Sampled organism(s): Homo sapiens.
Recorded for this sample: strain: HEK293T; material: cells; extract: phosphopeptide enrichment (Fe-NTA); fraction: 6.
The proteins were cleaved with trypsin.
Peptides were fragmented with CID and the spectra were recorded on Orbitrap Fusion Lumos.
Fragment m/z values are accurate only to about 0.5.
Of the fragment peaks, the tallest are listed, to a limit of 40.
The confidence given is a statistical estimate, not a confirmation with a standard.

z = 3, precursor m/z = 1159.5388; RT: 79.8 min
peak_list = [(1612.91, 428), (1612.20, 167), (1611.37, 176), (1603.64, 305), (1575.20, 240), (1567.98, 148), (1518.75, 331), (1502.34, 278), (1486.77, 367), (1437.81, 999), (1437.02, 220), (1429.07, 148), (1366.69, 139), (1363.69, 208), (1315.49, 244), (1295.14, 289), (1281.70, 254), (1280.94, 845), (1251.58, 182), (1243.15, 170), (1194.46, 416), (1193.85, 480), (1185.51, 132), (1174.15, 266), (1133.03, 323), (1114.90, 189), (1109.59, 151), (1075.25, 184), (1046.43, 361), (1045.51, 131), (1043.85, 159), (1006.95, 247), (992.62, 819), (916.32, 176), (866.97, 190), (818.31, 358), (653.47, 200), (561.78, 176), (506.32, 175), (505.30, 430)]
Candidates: {"(+229.16)-LYFHSDTC(+57.02)LPLRPQEMEVDS(+79.97)EDEK(+229.16)": "99%"}
Mods: a TMT 6/10/11-plex tag on the N-terminus, carbamidomethylation on C8, phosphorylation on S20 and a TMT 6/10/11-plex tag on K24
Molecular formula: C142[13C]8H233N34[15N]2O52PS2
Theoretical neutral mass: 3475.6083 Da
Precursor mass error: -3.9 ppm
Explained intensity: 59%
Protein: Polycomb protein SUZ12 (SUZ12, Q15022)
Residues the ladder does not order: Y2-F3, H4-D6, T7-L9, P10-R12, P13-E15, V18-D19, S20-E21, E23-K24
What each peak is: 1437.81 [b22-H3PO4(2+)] | 1280.94 [b19(2+)] | 992.62 [b6] | 505.30 [y2] | 1194.46 [y18-H3PO4(2+)] | 818.31 [y5-H3PO4] | 1518.75 [y23-H3PO4(2+)] | 1295.14 [y20-H3PO4(2+)] | 1502.34 [b23-H3PO4(2+)] | 1174.15 [b17(2+)] | 1363.69 [y21-H3PO4(2+)] | 653.47 [b3] | 866.97 [b12(2+)] | 1251.58 [y19-H3PO4(2+)] | 916.32 [y5] | 1243.15 [y18(2+)] | 1043.85 [b15(2+)] | 1109.59 [b16(2+)] | 1429.07 [b21(2+)] | 1567.98 [y23(2+)] | 1366.69 [b9]